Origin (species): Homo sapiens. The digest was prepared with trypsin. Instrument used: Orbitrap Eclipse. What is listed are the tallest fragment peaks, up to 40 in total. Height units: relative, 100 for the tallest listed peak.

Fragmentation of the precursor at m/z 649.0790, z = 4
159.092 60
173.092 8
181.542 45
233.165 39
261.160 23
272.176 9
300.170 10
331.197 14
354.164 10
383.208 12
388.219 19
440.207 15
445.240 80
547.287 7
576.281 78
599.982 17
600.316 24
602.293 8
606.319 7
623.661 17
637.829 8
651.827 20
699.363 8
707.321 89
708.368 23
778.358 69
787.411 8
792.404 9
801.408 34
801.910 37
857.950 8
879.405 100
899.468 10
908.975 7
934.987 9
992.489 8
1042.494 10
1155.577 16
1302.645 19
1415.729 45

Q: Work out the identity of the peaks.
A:
| m/z | ion |
|---|---|
| 879.405 | y9 |
| 707.321 | y7 |
| 445.240 | y5 |
| 576.281 | y6 |
| 778.358 | y8 |
| 159.092 | imm W |
| 1415.729 | b13 |
| 233.165 | a2 |
| 801.910 | b14²⁺ M+1 |
| 801.408 | b14²⁺ |
| 261.160 | b2 |
| 708.368 | b13²⁺ |
| 651.827 | b12²⁺ |
| 1302.645 | b12 |
| 388.219 | y4 |
| 440.207 | y9²⁺ |
| 331.197 | y3 |
| 300.170 | internal IW |
| 899.468 | b16-H2O²⁺ |
| 354.164 | y7²⁺ |
| 272.176 | internal IW-CO |
| 792.404 | b14-H2O²⁺ |
| 934.987 | b17-H2O²⁺ |
| 699.363 | b13-H2O²⁺ |
| 857.950 | b15²⁺ |
| 173.092 | internal TA |
| 602.293 | b11²⁺ |
| 992.489 | y10 |
| 547.287 | b5 |

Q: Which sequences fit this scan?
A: FLTNAYDIGHAVIWITAMMGGPSK, 99%

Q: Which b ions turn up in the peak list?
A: b2, b5, b11, b12, b13, b14 and b15.

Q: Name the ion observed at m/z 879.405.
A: Peak m/z 879.405 -> y9: the last 9 residues (TAMMGGPSK), charge 1+.

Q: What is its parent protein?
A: Proteasome activator complex subunit 4 (PSME4, Q14997), residues 301 to 324.